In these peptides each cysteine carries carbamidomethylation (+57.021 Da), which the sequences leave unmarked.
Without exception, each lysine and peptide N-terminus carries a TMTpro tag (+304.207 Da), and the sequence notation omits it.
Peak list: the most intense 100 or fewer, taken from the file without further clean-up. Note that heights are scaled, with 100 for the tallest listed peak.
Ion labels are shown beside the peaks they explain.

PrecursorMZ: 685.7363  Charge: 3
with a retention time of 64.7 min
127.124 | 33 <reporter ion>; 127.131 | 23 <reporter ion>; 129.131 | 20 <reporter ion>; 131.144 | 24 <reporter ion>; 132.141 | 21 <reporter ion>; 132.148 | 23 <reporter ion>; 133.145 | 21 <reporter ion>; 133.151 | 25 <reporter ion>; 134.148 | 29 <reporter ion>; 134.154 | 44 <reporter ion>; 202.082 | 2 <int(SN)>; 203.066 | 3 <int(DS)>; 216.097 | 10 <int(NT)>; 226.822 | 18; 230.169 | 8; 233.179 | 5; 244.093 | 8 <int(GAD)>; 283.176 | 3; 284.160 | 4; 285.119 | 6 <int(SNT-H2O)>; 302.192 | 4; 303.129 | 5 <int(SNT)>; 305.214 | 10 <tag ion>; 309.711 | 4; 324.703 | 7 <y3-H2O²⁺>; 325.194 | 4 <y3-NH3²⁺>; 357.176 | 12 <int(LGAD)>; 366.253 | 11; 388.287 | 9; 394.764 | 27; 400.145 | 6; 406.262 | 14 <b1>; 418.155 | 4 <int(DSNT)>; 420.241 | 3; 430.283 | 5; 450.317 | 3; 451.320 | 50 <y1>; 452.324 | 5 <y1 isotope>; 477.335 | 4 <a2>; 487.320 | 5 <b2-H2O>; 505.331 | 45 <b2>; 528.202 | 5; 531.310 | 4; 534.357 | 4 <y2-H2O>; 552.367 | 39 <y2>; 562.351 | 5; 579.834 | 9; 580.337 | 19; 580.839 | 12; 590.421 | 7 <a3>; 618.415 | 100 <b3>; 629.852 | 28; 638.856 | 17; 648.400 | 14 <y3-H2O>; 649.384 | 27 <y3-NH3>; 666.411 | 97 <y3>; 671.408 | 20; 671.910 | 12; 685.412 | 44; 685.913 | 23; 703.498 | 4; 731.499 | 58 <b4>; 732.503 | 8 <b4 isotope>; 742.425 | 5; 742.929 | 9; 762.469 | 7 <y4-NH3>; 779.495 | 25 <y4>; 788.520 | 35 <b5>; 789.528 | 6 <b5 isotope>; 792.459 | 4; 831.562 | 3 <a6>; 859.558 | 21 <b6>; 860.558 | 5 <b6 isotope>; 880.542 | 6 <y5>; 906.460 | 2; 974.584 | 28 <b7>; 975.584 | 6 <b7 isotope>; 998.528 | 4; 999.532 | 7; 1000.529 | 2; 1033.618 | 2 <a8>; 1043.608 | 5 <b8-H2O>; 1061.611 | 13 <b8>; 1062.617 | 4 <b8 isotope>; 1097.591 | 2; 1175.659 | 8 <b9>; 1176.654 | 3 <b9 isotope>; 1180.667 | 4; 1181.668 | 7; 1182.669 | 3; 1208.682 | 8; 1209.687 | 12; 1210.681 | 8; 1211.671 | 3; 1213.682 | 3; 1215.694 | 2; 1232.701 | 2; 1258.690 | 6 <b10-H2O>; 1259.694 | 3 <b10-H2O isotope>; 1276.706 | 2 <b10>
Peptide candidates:
* TVILGADSNTINTK 0.99
Formula: C77[13C]14H157N19[15N]4O29; Precursor error: +0.1 ppm; Matched intensity: 72%; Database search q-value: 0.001; Observed mass: 2054.187 Da; Specificity: one end was not made by the enzyme; Stretches of unproven order: none

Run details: The enzyme used for digestion was trypsin. Instrument of acquisition: Orbitrap Fusion Lumos.